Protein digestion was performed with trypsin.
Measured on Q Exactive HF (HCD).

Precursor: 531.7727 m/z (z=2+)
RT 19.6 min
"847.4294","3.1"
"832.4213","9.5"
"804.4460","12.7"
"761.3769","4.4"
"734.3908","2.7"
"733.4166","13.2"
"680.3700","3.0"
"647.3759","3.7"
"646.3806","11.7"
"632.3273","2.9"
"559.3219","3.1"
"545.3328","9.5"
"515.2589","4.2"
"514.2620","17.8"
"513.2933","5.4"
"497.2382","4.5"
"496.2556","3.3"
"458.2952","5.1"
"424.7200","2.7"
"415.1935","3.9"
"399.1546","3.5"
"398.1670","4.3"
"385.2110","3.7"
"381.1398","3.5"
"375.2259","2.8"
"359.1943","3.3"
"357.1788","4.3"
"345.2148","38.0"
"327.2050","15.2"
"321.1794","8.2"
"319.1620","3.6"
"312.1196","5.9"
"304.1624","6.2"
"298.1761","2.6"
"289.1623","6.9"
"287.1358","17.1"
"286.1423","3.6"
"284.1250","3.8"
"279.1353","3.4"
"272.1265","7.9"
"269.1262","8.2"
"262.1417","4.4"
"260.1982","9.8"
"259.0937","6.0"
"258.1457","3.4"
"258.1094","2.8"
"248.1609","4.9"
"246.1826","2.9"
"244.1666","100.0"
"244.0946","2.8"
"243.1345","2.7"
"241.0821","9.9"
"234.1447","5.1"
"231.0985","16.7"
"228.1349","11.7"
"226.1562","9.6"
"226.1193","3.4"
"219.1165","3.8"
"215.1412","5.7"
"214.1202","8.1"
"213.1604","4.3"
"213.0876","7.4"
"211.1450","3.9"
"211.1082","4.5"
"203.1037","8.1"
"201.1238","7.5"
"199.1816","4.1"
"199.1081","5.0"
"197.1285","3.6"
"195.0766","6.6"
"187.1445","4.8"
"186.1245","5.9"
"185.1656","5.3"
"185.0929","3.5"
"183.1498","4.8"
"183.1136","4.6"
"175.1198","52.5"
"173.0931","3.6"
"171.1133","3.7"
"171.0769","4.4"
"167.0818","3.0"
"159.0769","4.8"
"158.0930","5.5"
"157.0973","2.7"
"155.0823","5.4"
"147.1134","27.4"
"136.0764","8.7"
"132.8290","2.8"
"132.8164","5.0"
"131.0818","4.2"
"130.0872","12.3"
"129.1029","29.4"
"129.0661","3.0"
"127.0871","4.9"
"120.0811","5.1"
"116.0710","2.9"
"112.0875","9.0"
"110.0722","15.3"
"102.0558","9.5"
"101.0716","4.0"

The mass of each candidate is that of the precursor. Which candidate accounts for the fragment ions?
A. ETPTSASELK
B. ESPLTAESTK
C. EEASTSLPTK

(C)
The b and y ions that match come to 3 for A, 2 for B and 9 for C.

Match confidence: 99%
Peaks accounted for: 345.2148 is y3, 129.1029 is y1-H2O, 147.1134 is y1, 231.0985 is a2, 327.2050 is y3-H2O, 733.4166 is y7, 804.4460 is y8, 130.0872 is y1-NH3, 646.3806 is y6, 241.0821 is b2-H2O, 102.0558 is a1, 545.3328 is y5, 259.0937 is b2, 312.1196 is b3-H2O, 458.2952 is y4, 248.1609 is y2, 399.1546 is b4-H2O, 298.1761 is internal SLP